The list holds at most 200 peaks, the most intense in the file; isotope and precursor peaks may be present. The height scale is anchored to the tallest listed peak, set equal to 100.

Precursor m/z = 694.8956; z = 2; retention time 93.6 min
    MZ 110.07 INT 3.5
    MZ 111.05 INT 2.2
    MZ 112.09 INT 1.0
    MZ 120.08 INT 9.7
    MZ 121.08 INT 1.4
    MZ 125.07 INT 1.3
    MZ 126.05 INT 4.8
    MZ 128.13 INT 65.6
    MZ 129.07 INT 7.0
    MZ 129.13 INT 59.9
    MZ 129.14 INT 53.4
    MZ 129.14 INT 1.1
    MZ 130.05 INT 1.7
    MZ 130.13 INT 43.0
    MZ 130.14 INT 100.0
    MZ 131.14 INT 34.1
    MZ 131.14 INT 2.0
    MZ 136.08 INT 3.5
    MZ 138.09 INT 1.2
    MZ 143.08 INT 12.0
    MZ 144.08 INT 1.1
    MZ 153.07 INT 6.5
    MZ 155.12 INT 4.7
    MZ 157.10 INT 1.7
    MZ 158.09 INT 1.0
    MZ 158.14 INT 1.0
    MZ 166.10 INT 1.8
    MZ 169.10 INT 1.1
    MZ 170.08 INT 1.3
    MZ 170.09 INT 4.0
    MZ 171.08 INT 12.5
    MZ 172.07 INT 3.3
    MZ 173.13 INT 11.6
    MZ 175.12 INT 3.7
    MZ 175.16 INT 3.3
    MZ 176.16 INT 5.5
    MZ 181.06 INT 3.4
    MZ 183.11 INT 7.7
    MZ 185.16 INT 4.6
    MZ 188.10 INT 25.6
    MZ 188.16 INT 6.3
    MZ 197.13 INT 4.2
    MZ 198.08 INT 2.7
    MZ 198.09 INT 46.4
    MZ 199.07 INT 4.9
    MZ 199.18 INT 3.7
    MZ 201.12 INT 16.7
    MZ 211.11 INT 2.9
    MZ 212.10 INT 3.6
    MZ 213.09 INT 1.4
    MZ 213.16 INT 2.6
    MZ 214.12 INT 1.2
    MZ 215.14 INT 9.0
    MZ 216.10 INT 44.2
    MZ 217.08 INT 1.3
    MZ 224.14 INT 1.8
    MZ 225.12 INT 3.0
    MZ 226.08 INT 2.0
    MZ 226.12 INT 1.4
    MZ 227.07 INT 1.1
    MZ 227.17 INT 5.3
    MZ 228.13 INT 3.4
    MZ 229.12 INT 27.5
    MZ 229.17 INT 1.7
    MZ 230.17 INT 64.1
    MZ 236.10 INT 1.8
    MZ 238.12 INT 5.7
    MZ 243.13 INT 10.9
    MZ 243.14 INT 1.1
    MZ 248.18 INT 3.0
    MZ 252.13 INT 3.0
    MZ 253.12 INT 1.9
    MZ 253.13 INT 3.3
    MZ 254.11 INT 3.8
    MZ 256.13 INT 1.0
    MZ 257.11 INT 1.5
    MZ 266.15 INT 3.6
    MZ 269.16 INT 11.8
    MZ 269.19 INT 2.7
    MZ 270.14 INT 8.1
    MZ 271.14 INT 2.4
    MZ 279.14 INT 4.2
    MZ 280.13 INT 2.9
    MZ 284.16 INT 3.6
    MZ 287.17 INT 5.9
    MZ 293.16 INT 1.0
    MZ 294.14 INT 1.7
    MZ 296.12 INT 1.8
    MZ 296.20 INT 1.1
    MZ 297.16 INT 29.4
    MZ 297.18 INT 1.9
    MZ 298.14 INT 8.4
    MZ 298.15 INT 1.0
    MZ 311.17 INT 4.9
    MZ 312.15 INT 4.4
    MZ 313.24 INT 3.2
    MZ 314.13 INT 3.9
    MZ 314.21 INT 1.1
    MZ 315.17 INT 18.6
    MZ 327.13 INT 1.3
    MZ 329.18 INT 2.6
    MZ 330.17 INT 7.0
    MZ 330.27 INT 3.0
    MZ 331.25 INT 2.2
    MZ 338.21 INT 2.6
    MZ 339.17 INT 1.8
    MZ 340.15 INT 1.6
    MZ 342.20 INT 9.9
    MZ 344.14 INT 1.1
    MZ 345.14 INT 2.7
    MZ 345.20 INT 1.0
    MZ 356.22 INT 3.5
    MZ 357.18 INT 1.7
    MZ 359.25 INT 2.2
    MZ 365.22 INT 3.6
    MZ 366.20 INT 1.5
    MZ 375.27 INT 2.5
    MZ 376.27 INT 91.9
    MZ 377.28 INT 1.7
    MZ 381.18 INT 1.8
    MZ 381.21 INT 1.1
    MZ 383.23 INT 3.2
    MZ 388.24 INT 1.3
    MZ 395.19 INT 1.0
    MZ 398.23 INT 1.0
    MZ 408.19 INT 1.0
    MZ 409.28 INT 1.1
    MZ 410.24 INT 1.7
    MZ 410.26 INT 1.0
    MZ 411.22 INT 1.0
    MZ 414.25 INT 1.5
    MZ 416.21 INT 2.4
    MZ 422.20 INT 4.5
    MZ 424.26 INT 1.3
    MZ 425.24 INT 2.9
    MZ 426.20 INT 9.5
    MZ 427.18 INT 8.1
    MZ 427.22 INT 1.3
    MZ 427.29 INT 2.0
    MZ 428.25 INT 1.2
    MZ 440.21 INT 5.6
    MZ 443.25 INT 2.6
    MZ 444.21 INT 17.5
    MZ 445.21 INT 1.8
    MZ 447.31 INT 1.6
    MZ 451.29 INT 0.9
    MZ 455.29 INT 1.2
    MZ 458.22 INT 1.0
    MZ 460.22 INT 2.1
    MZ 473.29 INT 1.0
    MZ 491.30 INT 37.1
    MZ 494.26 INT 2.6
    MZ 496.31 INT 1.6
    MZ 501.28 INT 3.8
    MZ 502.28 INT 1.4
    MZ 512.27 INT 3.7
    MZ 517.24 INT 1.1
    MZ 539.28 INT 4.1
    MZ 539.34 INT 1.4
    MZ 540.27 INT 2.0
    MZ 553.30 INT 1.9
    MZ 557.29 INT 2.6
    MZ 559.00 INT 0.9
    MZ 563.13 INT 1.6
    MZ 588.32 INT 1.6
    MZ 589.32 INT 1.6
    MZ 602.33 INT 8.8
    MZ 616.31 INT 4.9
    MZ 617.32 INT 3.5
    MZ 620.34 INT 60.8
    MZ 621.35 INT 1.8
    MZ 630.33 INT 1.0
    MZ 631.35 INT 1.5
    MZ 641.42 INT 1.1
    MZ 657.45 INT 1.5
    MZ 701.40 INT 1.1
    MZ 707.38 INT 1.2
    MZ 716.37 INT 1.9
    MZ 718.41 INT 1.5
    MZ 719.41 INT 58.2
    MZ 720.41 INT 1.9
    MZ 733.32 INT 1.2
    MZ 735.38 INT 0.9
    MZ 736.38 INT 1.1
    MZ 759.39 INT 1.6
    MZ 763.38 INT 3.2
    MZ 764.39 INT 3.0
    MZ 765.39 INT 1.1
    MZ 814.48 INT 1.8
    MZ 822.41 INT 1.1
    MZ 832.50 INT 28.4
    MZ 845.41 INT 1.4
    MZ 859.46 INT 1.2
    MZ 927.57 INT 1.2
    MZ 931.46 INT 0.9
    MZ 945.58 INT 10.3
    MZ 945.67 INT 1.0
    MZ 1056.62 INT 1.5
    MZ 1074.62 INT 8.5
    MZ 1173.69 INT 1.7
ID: NTVELLVEDK[TMT6plex] - 99%
Theoretical neutral mass: 1387.7762 Da
Error: +0.4 ppm
Matched intensity: 76%
Backbone bonds with an ion: 8 of 9
Source protein: Filamin-B (FLNB, O75369)
Neutral mass: 1387.777 Da
Residues whose order the peaks leave open: N1-T2
Fragment assignments:
ion	m/z
reporter	128.13
reporter	129.13
reporter	129.14
reporter	129.14
reporter	130.13
reporter	130.14
reporter	131.14
reporter	131.14
int(TV-28)	173.13
int(TV-18)	183.11
int(LV-28)	185.16
a2	188.10
b2-18	198.09
b2-17	199.07
int(LL-28)	199.18
int(TV)	201.12
int(VE-18)	211.11
int(LV)	213.16
int(EL-28)	215.14
b2	216.10
int(EL-18)	225.12
int(LL)	227.17
int(VE)	229.12
cleaved tag	230.17
int(EL)	243.13
a3	287.17
b3-18	297.16
b3-17	298.14
int(TVE-18)	312.15
b3	315.17
int(TVE)	330.17
int(ELL-18)	338.21
int(VEL)	342.20
int(VED)	344.14
int(ELL)	356.22
y1-17	359.25
y1	376.27
y1+i	377.28
a4	416.21
b4-18	426.20
b4-17	427.18
int(TVEL)	443.25
b4	444.21
b4+i	445.21
int(VELL)	455.29
y6(2+)	473.29
y2	491.30
b5-18	539.28
b5-17	540.27
b5	557.29
y3-18	602.33
y3	620.34
y3+i	621.35
y4-18	701.40
y4	719.41
y4+i	720.41
y5-18	814.48
y5	832.50
y6-18	927.57
y6	945.58
y7-18	1056.62
y7	1074.62
y8	1173.69

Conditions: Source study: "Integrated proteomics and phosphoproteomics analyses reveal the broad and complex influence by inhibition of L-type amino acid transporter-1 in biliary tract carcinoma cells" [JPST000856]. Source species: Homo sapiens. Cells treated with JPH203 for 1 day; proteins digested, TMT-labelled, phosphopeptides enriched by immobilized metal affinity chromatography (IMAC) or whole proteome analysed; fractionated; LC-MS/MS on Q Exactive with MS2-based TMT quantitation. Experimental condition: strain: KKU-213; material: biliary tract cancer cells; extract: whole proteome. The protease here was trypsin. Recorded on Q Exactive.